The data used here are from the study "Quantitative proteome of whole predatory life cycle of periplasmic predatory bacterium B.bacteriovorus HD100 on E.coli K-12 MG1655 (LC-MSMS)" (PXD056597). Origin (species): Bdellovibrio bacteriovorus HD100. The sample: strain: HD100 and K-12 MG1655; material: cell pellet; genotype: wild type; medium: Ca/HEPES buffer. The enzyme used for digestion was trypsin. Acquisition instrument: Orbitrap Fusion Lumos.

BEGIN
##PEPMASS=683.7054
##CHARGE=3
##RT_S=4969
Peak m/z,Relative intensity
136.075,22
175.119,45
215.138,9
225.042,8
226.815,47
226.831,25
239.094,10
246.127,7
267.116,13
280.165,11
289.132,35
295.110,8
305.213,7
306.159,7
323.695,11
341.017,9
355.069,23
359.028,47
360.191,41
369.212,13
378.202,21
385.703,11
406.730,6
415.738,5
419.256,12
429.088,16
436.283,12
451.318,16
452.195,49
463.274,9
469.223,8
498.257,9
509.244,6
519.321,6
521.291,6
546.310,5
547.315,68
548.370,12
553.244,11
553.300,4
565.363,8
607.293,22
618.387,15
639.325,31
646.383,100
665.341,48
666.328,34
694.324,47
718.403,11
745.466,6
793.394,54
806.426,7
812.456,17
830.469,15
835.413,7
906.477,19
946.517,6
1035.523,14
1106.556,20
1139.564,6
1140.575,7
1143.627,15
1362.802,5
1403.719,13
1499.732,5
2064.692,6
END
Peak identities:
y1	175.119
y5	607.293
y6	694.324
y7	793.394
y8	906.477
y9	1035.523
y10	1106.556
y13	1403.719
b1	419.256
b2	547.315
b3	646.383
b5	830.469
b8	1143.627
b5-H2O	812.456
a2	519.321
a3	618.387
int. PSIA	369.212
int. PSIAE	498.257
whole tag	305.213
Rank 1: [+304.2071]-NQVPSIAEIVSGNNFR, firm, 99%
Mods: a TMTpro tag on the N-terminus | Formula: C83[13C]7H146N24[15N]2O28 | Calculated monoisotopic mass: 2048.0975 Da | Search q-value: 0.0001 | Protein's organism: Bdellovibrio bacteriovorus | Order not shown by the fragments: P4-S5, G12-F15